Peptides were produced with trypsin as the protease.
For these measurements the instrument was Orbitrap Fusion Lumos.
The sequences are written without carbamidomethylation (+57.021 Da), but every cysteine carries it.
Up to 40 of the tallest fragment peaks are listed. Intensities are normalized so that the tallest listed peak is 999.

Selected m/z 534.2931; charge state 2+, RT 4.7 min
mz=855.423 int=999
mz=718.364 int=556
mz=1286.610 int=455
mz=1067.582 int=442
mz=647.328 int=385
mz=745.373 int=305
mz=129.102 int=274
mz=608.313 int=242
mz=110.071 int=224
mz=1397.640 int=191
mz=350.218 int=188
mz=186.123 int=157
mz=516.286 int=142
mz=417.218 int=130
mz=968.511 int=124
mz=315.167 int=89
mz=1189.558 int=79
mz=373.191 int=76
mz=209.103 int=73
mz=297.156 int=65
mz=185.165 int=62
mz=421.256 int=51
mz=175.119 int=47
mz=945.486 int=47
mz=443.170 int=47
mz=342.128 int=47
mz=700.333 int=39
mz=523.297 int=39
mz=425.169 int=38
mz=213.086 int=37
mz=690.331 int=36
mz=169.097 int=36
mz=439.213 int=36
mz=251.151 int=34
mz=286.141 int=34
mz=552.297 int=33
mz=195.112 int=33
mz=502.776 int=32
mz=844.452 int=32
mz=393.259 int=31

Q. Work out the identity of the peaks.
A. y1 +R at 175.119, y5 at 417.218, y6 +V at 516.286, y7 +M at 647.328, y8 +A at 718.364, y9 +H at 855.423, y10 +L at 968.511, b3 +VLH at 350.218, b4 +A at 421.256, b5 +M at 552.297, a2 at 185.165, a4 at 393.259, precursor at 1067.582, internal HA at 209.103, internal LH at 251.151, internal HAMV at 439.213, imm H at 110.071

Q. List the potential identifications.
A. VLHAMVGAGGR
Certainty: confident